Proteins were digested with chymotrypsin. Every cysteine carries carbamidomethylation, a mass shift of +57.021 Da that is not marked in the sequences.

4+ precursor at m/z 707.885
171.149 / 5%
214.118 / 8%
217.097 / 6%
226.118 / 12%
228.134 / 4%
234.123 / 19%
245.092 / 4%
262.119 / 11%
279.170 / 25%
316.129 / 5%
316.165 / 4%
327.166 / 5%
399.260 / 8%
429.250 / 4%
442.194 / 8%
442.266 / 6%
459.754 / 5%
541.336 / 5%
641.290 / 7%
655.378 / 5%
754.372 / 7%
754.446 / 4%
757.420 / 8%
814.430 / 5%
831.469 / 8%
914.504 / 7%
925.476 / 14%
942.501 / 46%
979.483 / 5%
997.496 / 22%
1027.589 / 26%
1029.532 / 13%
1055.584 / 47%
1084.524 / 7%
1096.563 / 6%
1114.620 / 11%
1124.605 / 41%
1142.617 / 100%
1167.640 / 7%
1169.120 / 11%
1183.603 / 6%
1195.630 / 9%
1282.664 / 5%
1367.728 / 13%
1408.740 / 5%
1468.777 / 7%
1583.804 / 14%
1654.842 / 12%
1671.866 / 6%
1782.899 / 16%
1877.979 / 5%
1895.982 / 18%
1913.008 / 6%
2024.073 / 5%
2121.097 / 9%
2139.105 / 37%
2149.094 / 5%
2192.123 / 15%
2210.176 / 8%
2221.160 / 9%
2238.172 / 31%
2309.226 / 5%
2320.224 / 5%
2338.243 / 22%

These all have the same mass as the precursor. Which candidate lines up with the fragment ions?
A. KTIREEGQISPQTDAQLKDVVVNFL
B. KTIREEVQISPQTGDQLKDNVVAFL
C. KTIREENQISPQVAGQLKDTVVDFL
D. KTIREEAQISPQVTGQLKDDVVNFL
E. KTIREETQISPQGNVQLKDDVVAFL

A, which is KTIREEGQISPQTDAQLKDVVVNFL. Ion matches (b and y): 15 for A, 2 for B, 2 for C, 4 for D and 3 for E.

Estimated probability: 0.99
Annotation: b10 at 1142.617, b9 at 1055.584, b8 at 942.501, b10-18 at 1124.605, b19 at 2139.105, b20 at 2238.172, a9 at 1027.589, y2 at 279.170, int. NF-28 at 234.123, b17 at 1895.982, b16 at 1782.899, b8-17 at 925.476, b14 at 1583.804, b12 at 1367.728, b15 at 1654.842, int. PQ at 226.118, a10 at 1114.620, int. NF at 262.119, b21^2 at 1169.120, b19-18 at 2121.097, b20-17 at 2221.160, int. PQTD at 442.194, a20 at 2210.176, b6 at 757.420, int. VN at 214.118, a8 at 914.504, int. PQTDAQ at 641.290, b13 at 1468.777, int. KDVV at 442.266, b17-18 at 1877.979, b21-17 at 2320.224, b18 at 2024.073, int. PQT at 327.166